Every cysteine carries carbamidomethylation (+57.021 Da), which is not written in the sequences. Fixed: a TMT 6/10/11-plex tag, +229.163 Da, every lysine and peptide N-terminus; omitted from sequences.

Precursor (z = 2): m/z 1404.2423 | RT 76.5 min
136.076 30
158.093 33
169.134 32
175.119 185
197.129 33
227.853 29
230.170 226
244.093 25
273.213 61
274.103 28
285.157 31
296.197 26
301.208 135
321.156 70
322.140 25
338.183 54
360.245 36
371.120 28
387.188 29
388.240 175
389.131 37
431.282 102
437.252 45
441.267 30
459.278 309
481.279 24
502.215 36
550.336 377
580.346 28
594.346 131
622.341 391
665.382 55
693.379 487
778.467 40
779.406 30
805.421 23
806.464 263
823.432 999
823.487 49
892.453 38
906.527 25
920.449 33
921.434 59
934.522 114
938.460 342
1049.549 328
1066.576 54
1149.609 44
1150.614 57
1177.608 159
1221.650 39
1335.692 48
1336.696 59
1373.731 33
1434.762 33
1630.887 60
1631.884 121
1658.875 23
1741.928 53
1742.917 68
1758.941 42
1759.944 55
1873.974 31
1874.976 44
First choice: ASAYALQDQPVVNAVIDGTDIVYR (99%)
Modifications: only the fixed ones
Monoisotopic mass: 2806.4704 Da
Backbone bonds with an ion: 19 of 23
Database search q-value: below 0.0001
Protein's organism: Drosophila melanogaster
Observed mass: 2806.470 Da
Order taken from the database: P10-V11, V15-I16, G18-D20
Ions assigned:
136.076 → imm(Y)
158.093 → y1-NH3
169.134 → PV-CO internal
175.119 → y1
197.129 → PV internal
230.170 → intact tag
244.093 → QD internal
273.213 → a1
274.103 → DGT internal
285.157 → VNA internal
296.197 → PVV internal
301.208 → b1
321.156 → y2-NH3
322.140 → SAY internal
338.183 → y2
360.245 → a2
387.188 → IDGT internal
388.240 → b2
389.131 → DGTD internal
431.282 → a3
437.252 → y3
441.267 → b3-H2O
459.278 → b3
481.279 → PVVNA internal
550.336 → y4
580.346 → PVVNAV internal
594.346 → a4
622.341 → b4
665.382 → a5
693.379 → b5
778.467 → a6
805.421 → y7-H2O
806.464 → b6
823.432 → y7
906.527 → a7
920.449 → y8-H2O
921.434 → y8-NH3
934.522 → b7
938.460 → y8
1049.549 → b8
1149.609 → a9
1150.614 → y10
1177.608 → b9
1221.650 → y11
1335.692 → y12
1336.696 → y12 isotope
1373.731 → b11
1434.762 → y13
1630.887 → y15
1741.928 → y16-NH3
1742.917 → y16-NH3 isotope
1758.941 → y16
1759.944 → y16 isotope
1873.974 → y17
1874.976 → y17 isotope

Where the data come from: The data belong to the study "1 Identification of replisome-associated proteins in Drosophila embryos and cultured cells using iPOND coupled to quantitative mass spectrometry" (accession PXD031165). Taxon: Drosophila melanogaster. Experimental condition: extract: iPOND streptavidin pull-down of EdU-labelled nascent chromatin; multiplexed conditions: EdU pulse and thymidine chase replicates. Protease: trypsin. MS2 fragmentation method: HCD.